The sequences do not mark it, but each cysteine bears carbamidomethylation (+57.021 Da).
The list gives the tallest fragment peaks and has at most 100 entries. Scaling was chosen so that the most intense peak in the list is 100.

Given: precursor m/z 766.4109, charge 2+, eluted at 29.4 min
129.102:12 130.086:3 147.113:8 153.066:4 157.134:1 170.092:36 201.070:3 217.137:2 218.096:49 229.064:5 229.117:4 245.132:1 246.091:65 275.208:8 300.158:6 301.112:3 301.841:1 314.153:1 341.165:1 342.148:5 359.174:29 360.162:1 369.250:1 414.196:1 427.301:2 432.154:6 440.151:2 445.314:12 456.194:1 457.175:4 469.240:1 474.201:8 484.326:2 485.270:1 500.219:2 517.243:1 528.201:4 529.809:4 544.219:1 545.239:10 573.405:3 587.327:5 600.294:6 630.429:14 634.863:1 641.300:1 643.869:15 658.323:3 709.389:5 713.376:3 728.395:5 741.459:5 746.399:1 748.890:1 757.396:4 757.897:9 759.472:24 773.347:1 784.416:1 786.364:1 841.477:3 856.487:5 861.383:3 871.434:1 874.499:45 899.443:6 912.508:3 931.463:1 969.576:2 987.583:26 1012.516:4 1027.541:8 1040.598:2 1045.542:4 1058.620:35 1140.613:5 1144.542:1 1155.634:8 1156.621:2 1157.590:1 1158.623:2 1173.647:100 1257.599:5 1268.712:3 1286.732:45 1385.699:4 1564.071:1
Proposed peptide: NMIDAIDEGKGLKK
Match confidence: 0.99
Runners-up: none in contention
Chemical formula: C65H114N18O22S
Calculated monoisotopic mass: 1530.8076 Da
Cleavages seen: 12 of 13
Observed mass: 1530.807 Da
Ions assigned:
- y1, 147.11
- y2, 275.21
- y4, 445.31
- y5, 573.41
- y6, 630.43
- y7, 759.47
- y8, 874.50
- y9, 987.58
- y10, 1058.62
- y10++, 529.81
- y11, 1173.65
- y11++, 587.33
- y12, 1286.73
- y12++, 643.87
- y13++, 709.39
- b2, 246.09
- b3, 359.17
- b4, 474.20
- b5, 545.24
- b6, 658.32
- b7, 773.35
- b13, 1385.70
- y1-H2O, 129.10
- y1-NH3, 130.09
- y4-H2O, 427.30
- y7-H2O, 741.46
- y8-H2O, 856.49
- y9-H2O, 969.58
- y11-H2O, 1155.63
- y11-NH3, 1156.62
- y12-H2O, 1268.71
- y12-H2O++, 634.86
- b2-NH3, 229.06
- b3-H2O, 341.17
- b3-NH3, 342.15
- b4-H2O, 456.19
- b4-NH3, 457.18
- b6-NH3, 641.30
- a2, 218.10
- a5, 517.24
- precursor-NH3++, 757.90
- internal-MI-CO, 217.14
- internal-ID, 229.12
- internal-MI, 245.13
- internal-IDA, 300.16

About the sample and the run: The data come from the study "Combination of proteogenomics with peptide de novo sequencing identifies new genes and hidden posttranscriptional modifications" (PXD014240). Organism(s): Sordaria macrospora. Recorded for this sample: strain: R19027 (wild type); genotype: wild type; genome: PRJNA391581; material: mycelium; time: 7 days; medium: BMM liquid medium; method: trypsin digestion, pH 8. The protease used was trypsin.